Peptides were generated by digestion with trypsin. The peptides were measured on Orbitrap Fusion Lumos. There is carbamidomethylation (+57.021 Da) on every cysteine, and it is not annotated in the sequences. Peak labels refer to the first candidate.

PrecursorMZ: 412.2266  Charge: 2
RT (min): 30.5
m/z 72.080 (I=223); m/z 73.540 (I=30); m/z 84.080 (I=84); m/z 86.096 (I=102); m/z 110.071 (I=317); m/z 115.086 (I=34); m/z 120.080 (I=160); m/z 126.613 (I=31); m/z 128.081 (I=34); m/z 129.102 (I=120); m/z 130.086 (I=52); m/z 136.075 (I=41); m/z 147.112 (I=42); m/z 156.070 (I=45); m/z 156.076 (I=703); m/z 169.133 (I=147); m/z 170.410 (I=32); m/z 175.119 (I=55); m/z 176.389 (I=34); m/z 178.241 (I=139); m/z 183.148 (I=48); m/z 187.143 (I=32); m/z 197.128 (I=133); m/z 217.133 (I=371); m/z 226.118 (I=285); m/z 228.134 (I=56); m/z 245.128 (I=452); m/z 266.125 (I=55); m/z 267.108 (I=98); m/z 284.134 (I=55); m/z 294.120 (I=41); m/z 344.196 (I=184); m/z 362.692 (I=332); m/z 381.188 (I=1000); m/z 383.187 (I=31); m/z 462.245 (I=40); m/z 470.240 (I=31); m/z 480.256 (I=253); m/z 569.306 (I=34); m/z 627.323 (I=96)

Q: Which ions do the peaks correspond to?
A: 156.076 is y1 +H; 284.134 is y2 +Q; 381.188 is y3 +P; 480.256 is y4 +V; 627.323 is y5 +F; 362.692 is y6^2+ +P; 197.128 is b2 +VP; 344.196 is b3 +F; 266.125 is y2-H2O; 267.108 is y2-NH3; 462.245 is y4-H2O; 169.133 is a2; 217.133 is int. PF-CO; 226.118 is int. PQ; 245.128 is int. PF; 569.306 is int. PFVPQ; 72.080 is imm V; 110.071 is imm H; 120.080 is imm F

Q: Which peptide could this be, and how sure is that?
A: VPFVPQH
Probability: 0.99

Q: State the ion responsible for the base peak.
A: Peak m/z 381.188 -> y3: the last 3 residues (PQH), charge 1+.

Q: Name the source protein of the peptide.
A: TonB-dependent receptor (PIOMA14_I_0635, A0A0S3UIA8), residues 710 to 716; it is shared, with other genes numbering 5.

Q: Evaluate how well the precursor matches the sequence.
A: Taking 412.2267 as the calculated m/z, the error equals -0.2 ppm.

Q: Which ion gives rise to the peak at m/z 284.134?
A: At m/z 284.134 the ion is y2, which denotes the last 2 residues (QH), charge 1+.